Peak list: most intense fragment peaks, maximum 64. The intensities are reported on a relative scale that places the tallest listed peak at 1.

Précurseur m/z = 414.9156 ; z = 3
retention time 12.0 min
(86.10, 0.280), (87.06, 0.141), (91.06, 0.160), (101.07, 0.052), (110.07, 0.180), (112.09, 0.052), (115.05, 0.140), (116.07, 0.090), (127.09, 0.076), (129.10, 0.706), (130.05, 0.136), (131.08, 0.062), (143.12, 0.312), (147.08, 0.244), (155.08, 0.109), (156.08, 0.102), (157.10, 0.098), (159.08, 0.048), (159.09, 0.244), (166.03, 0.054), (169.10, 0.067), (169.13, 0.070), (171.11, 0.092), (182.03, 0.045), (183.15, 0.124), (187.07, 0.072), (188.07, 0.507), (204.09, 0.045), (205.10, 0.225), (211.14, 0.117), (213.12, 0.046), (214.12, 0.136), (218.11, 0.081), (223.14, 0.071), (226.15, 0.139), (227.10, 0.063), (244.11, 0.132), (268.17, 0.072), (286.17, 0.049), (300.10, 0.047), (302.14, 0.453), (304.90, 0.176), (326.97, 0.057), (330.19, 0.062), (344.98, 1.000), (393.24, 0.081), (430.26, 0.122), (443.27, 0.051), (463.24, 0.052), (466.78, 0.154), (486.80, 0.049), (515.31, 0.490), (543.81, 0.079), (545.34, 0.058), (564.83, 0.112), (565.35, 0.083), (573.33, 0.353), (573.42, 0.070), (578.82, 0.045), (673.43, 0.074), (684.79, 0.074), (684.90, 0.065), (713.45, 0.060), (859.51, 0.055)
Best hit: GGVGLWKKKAAQ, 99%
Matched intensity: 25% | Backbone bonds with an ion: 8 of 11 | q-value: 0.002 | Source protein: Uncharacterized protein (HERILL_LOCUS4017, A0A7R8YQ07) | Protein's organism: Hermetia illucens | Measured neutral mass: 1241.725 Da
Identified fragments:
(86.10, 0.280) imm. L/I, (87.06, 0.141) a2+, (91.06, 0.160) ?, (101.07, 0.052) imm. Q, (110.07, 0.180) ?, (112.09, 0.052) ?, (115.05, 0.140) b2+, (116.07, 0.090) ?, (127.09, 0.076) ?, (129.10, 0.706) ?, (130.05, 0.136) y1-NH3+, (131.08, 0.062) ?, (143.12, 0.312) ?, (147.08, 0.244) y1+, (155.08, 0.109) ?, (156.08, 0.102) ?, (157.10, 0.098) ?, (159.08, 0.048) ?, (159.09, 0.244) imm. W, (166.03, 0.054) ?, (169.10, 0.067) ?, (169.13, 0.070) ?, (171.11, 0.092) ?, (182.03, 0.045) ?, (183.15, 0.124) ?, (187.07, 0.072) ?, (188.07, 0.507) ?, (204.09, 0.045) ?, (205.10, 0.225) ?, (211.14, 0.117) ?, (213.12, 0.046) ?, (214.12, 0.136) b3+, (218.11, 0.081) y2+, (223.14, 0.071) ?, (226.15, 0.139) ?, (227.10, 0.063) ?, (244.11, 0.132) ?, (268.17, 0.072) ?, (286.17, 0.049) ?, (300.10, 0.047) ?, (302.14, 0.453) ?, (304.90, 0.176) ?, (326.97, 0.057) ?, (330.19, 0.062) ?, (344.98, 1.000) ?, (393.24, 0.081) ?, (430.26, 0.122) y7++, (443.27, 0.051) ?, (463.24, 0.052) ?, (466.78, 0.154) ?, (486.80, 0.049) y8++, (515.31, 0.490) y9++, (543.81, 0.079) ?, (545.34, 0.058) y5+, (564.83, 0.112) ?, (565.35, 0.083) ?, (573.33, 0.353) ?, (573.42, 0.070) ?, (578.82, 0.045) ?, (673.43, 0.074) y6+, (684.79, 0.074) ?, (684.90, 0.065) ?, (713.45, 0.060) ?, (859.51, 0.055) y7+

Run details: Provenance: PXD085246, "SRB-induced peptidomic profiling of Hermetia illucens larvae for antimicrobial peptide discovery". Sample origin: Hermetia illucens. Whole larvae collected 24 h after injection were ground in liquid nitrogen and lysed in 8 M urea with protease inhibitor, sonicated and centrifuged; peptides were collected by ultrafiltration and analysed by EASY-nLC 1200 nanoLC-MS/MS on a Q Exactive HF-X. Sample conditions: material: whole larvae; time: fifth-instar larvae, 24 h after challenge; treatment: untreated control; extract: 8 M urea lysate, ultrafiltration filtrate (peptides). The spectra come from peptides that were not subjected to protease digestion. Fragment spectra were generated by HCD and measured on Q Exactive HF-X.